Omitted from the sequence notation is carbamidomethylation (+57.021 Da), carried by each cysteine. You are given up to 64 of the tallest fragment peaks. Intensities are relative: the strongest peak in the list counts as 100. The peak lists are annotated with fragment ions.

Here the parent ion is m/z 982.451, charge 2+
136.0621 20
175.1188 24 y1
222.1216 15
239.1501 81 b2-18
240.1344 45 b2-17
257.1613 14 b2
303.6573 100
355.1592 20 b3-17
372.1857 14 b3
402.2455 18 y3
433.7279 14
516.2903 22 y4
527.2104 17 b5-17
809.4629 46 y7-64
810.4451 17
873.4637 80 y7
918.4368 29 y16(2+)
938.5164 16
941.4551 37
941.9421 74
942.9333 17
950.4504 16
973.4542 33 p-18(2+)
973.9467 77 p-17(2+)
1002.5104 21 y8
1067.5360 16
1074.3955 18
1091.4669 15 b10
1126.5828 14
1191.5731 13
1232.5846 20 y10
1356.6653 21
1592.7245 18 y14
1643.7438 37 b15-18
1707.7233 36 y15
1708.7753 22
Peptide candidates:
* QKN[Deamidated]GDTSTEEPM[Oxidation]LNVQR: 0.98
Modified residues: deamidation on N3 and oxidation on M12
Elemental formula: C78H130N24O33S
Calculated monoisotopic mass: 1962.8953 Da
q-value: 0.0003
Organism: Homo sapiens
Residues the ladder does not order: G4-S7, T8-E9, P11-L13, V15-Q16

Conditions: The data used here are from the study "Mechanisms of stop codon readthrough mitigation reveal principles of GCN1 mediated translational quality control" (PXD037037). Species in the dataset: Caenorhabditis elegans and Homo sapiens. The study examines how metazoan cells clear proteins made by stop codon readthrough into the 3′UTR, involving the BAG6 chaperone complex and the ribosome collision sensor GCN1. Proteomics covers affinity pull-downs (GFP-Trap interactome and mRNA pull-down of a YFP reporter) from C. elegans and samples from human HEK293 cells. Digested with trypsin. Measured on Q Exactive HF (HCD).